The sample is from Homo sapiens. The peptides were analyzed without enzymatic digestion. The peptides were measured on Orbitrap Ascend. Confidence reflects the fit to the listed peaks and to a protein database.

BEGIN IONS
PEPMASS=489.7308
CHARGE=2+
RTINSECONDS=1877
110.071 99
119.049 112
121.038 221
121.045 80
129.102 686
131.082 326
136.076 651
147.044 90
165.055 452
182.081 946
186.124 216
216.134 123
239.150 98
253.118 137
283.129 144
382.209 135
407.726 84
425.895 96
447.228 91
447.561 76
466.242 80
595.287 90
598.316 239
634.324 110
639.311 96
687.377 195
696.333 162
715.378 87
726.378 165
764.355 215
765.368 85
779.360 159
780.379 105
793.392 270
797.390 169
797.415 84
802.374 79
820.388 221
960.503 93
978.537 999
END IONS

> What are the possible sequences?
1. SAGIHETTY (prob. 99%)

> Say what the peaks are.
immonium H: 110.071
a2: 131.082
immonium Y: 136.076
y1: 182.081
y2: 283.129
b5: 466.242
b6: 595.287
b7: 696.333
b8-18: 779.360
b8: 797.390
y7-18: 802.374
y7: 820.388

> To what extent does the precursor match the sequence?
The calculated value is m/z 489.7300, and the resulting error is +1.7 ppm.

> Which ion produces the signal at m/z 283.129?
At m/z 283.129: y2, corresponding to the last 2 residues (TY), charge 1+.